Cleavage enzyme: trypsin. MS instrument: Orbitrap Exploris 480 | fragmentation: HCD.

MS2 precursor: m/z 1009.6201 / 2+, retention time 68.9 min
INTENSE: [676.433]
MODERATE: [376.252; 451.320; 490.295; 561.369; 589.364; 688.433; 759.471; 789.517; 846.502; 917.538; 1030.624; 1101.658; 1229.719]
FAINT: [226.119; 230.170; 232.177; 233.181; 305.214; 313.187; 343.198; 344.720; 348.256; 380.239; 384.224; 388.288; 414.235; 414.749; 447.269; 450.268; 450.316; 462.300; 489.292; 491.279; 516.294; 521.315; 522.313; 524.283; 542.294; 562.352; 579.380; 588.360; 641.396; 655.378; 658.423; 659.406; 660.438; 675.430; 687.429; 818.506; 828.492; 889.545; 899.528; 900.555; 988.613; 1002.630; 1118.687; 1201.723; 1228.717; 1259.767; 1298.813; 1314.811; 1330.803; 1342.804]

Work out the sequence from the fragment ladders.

From precursor m/z 1009.6201 and charge 2+, the neutral mass comes to 2017.226 Da.

The y-ion series, read from the C-terminus, with a start of 19.018 (water plus a proton):
y1 451.320: +432.302 = K(+304.21)
y2 579.380: +128.060 = Q
y3 676.433: +97.053 = P
y4 789.517: +113.084 = L/I
y6 988.613: +199.096 = a gap, perhaps A + Q
y 1259.767: +271.154 = unidentified residues
y 1330.803: +71.036 = A
The whole peptide (MH+) lies 687.43 above the last y ion, matching unidentified residues

b-ion series, N-terminus onward, starting at 1.007 (a proton):
b1 376.252: +375.245 = A with the terminal +304.21
b2 490.295: +114.043 = N
b3 589.364: +99.069 = V
b4 688.433: +99.069 = V
b5 759.471: +71.038 = A
b6 846.502: +87.031 = S
b7 917.538: +71.036 = A
b8 1030.624: +113.086 = L/I
b9 1101.658: +71.034 = A
b10 1229.719: +128.061 = Q
b11 1342.804: +113.085 = L/I
From the last b ion to the whole peptide (MH+ - H2O): 657.42 = unidentified residues

Spectrum assigned to [TMTpro]-ANVVASALAQIPQK[TMTpro] (calc. 2017.218 Da). The ladders do not distinguish L from I.

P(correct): 0.99
Peaks accounted for:
  226.12 int(PQ)
  305.21 whole tag
  313.19 int(NVV)
  343.20 int(ASAL)
  348.26 a1
  376.25 b1
  384.22 int(NVVA)
  451.32 y1
  462.30 a2
  490.30 b2
  561.37 a3
  562.35 y2-17
  579.38 y2
  589.36 b3
  658.42 y3-18
  659.41 y3-17
  660.44 a4
  676.43 y3
  688.43 b4
  759.47 b5
  789.52 y4
  818.51 a6
  828.49 b6-18
  846.50 b6
  889.55 a7
  899.53 b7-18
  900.56 y5-17
  917.54 b7
  988.61 y6
  1002.63 a8
  1030.62 b8
  1101.66 b9
  1201.72 a10
  1229.72 b10
  1259.77 y9
  1314.81 a11
  1330.80 y10
  1342.80 b11